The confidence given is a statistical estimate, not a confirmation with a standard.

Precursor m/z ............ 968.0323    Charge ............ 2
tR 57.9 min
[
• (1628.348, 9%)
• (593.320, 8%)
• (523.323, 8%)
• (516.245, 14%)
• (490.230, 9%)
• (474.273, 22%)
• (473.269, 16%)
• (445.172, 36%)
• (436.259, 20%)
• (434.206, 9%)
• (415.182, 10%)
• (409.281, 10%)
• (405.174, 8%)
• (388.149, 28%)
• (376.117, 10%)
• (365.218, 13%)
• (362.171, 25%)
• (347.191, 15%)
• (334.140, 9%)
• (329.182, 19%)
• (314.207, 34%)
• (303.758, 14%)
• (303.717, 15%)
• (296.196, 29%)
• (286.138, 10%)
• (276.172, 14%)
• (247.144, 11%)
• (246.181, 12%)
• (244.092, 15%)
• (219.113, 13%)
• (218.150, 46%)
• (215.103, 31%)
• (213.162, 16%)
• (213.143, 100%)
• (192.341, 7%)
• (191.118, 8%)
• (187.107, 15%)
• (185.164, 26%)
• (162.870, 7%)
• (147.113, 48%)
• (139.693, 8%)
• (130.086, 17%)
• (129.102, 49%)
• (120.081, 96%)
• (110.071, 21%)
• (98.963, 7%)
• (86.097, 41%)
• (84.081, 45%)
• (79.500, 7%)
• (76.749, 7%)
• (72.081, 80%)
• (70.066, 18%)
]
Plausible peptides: {"VITIGGLHAVVDAVNEEAK": "highly likely, 90%"}
Mods: none; Monoisotopic mass: 1934.0473 Da; Error: +1.4 ppm; Neutral mass: 1934.050 Da; Stretches of unproven order: V1-I2, I4-E16
Ion assignments: 72.081 = immonium V | 84.081 = immonium K-17 | 86.097 = immonium L/I | 110.071 = immonium H | 129.102 = y1-18 | 130.086 = y1-17 | 147.113 = y1 | 185.164 = a2 | 213.162 = b2 | 218.150 = y2 | 286.138 = VDA internal | 296.196 = b3-18 | 314.207 = b3 | 329.182 = y3-18 | 347.191 = y3 | 409.281 = b4-18 | 523.323 = b6-18

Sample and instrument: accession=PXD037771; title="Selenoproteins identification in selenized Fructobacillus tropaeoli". Taxonomy: Fructobacillus tropaeoli. Sample conditions: strain: CRL 2034; material: cell-free extract; medium: MRSf; time: 24 h growth; extract: size-exclusion chromatography selenium peak fraction, trypsin digest. For digestion, trypsin was used. MS instrument: Q Exactive HF | fragmentation: HCD.